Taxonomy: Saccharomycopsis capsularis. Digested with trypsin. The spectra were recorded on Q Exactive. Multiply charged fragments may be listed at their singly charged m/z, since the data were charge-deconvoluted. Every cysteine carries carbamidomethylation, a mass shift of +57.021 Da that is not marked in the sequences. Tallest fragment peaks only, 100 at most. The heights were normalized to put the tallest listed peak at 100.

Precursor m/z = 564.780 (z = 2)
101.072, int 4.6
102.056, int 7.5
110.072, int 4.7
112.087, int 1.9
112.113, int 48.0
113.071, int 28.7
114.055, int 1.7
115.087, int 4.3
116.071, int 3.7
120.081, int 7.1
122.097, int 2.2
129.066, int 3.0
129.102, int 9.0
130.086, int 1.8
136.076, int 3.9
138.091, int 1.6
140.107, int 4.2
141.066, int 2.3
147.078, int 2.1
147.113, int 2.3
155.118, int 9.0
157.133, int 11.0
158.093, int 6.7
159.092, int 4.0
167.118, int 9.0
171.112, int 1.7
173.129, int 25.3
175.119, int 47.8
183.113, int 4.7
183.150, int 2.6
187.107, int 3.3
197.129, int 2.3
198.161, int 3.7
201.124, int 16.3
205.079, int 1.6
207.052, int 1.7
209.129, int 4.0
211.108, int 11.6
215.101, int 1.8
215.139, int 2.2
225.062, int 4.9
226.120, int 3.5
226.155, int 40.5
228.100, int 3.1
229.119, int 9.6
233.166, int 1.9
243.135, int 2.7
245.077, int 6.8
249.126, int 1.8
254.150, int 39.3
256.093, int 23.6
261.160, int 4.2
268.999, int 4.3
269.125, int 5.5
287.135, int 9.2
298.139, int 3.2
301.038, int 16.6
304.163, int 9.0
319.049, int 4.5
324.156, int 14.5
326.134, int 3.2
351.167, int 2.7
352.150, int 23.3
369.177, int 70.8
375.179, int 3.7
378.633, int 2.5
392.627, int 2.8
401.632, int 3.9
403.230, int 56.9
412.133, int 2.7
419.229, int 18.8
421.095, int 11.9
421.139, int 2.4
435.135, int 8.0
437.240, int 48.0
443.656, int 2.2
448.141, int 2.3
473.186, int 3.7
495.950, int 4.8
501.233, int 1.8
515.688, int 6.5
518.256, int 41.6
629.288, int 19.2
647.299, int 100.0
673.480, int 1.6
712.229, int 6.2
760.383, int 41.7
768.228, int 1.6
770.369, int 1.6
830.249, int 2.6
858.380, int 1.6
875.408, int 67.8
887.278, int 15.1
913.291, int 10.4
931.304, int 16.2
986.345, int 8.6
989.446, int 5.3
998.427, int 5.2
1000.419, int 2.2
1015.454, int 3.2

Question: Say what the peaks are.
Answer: 175.119 -> y1 +R, 304.163 -> y2 +E, 403.230 -> y3 +V, 518.256 -> y4 +D, 647.299 -> y5 +E, 324.156 -> y5^2, 760.383 -> y6 +I, 875.408 -> y7 +D, 989.446 -> y8 +N, 140.107 -> b1 +[+26.0157]-L, 254.150 -> b2 +N, 369.177 -> b3 +D, 158.093 -> y1-NH3, 287.135 -> y2-NH3, 501.233 -> y4-NH3, 629.288 -> y5-H2O, 858.380 -> y7-NH3, 351.167 -> b3-H2O, 352.150 -> b3-NH3, 112.113 -> a1, 226.155 -> a2, 187.107 -> internal DV-CO, 201.124 -> internal DI-CO, 215.101 -> internal DV, 215.139 -> internal IE-CO, 229.119 -> internal DI, 243.135 -> internal IE, 245.077 -> internal ED, 473.186 -> internal DIED, 102.056 -> imm(E), 112.087 -> imm(R-NH3)

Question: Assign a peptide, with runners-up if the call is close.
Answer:
* [+26.0157]-LNDIEDVER (probable, 85%)
* another sequence or form (unlikely, 15%)

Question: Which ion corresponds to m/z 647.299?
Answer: m/z 647.299 is identified as y5, representing the last 5 residues (EDVER), charge 1+.

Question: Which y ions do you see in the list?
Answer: y1, y2, y3, y4, y5, y6, y7 and y8.

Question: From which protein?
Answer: Inorganic pyrophosphatase (DASC09_063420, A0AAV5QVN7, Saccharomycopsis crataegensis), residues 169 to 177.